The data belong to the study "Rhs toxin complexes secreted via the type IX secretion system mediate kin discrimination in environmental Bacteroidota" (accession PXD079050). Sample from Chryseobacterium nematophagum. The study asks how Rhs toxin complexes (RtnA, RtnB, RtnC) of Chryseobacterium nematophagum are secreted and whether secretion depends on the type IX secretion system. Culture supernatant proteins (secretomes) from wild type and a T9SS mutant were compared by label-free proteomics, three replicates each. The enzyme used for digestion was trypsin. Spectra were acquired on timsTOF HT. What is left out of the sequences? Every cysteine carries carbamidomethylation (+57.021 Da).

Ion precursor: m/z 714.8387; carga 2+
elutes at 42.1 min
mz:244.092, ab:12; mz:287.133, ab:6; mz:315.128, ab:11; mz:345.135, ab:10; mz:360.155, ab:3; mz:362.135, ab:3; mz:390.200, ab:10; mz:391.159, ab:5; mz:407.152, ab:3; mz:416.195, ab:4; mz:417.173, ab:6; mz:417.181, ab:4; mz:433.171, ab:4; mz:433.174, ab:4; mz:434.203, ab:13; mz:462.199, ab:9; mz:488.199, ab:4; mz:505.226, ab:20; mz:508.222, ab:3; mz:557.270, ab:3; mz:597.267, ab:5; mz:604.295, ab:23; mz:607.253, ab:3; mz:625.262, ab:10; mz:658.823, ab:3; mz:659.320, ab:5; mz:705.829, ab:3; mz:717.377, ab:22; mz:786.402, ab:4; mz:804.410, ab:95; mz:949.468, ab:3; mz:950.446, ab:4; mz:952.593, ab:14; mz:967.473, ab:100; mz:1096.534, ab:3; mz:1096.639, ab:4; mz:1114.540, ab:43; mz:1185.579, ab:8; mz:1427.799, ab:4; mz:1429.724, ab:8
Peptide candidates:
  GADAFYSLVDNEK (99%)
Elemental formula: C63H93N15O23
Calculated monoisotopic mass: 1427.6569 Da
Share of listed intensity explained: 82%
Cleavages seen: 8 of 12
Protein: T9SS C-terminal target domain-containing protein (D1632_04965, A0A3M7LFJ5)
Taxon: Chryseobacterium nematophagum
Termini: one end was not made by the enzyme
Order not shown by the fragments: G1-D3, N11-K13
Fragment ions: y(8) (967.473), y(7) (804.410), y(9) (1114.540), y(5) (604.295), y(6) (717.377), y(4) (505.226), a(5) (434.203), b(3) (244.092), b(4) (315.128), y(3) (390.200), b(6) (625.262), b(5) (462.199), y(10) (1185.579), a(4) (287.133), a(6) (597.267), y(7)-H2O (786.402), y(8)-NH3 (950.446), y(4)-NH3 (488.199), y(8)-H2O (949.468), y(9)-H2O (1096.534), parent-H2O++ (705.829), b(6)-H2O (607.253)